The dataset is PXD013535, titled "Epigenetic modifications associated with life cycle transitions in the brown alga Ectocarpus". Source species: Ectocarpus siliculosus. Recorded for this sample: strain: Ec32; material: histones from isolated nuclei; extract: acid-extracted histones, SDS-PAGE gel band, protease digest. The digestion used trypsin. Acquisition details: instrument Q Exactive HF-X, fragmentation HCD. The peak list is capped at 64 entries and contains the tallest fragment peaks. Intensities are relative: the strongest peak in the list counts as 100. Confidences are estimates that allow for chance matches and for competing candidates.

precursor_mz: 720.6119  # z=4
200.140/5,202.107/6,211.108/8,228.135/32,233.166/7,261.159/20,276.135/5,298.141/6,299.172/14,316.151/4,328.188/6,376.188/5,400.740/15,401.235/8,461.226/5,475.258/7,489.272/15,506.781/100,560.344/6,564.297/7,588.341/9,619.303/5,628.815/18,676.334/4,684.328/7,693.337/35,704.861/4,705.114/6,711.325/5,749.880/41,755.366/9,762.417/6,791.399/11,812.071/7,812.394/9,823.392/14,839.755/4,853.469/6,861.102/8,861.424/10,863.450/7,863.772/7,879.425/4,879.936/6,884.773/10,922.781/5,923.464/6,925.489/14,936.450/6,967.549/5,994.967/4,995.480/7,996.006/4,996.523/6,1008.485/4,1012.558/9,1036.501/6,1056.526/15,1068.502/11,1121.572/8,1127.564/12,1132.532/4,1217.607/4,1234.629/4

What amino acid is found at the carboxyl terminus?
R (arginine).

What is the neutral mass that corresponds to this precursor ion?
Computed: 2878.418 Da. Method: (m/z − 1.00728) × 4.

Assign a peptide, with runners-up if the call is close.
LNAFGLKFDDLM[Oxidation]IEEDPDVAEAVRR
Confidence in the match: 99%

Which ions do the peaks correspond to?
a2 = 200.14 | b2-NH3 = 211.11 | b2 = 228.14 | internal-AFG = 276.14 | b3 = 299.17 | y7++ = 400.74 | y9++ = 506.78 | y10++ = 564.30 | y11++ = 628.82 | y12-H2O++ = 684.33 | y12++ = 693.34 | y13++ = 749.88 | y19+++ = 755.37 | y14-CH4SO++ = 791.40 | y21+++ = 812.07 | b14++ = 812.39 | y14++ = 823.39 | y22+++ = 861.10 | y15++ = 879.94 | y23+++ = 884.77 | y24+++ = 922.78 | y17++ = 994.97 | y9 = 1012.56 | y18-CH4SO++ = 1036.50 | y18++ = 1068.50 | b10 = 1121.57 | y10 = 1127.56 | y19++ = 1132.53 | y21++ = 1217.61 | b11 = 1234.63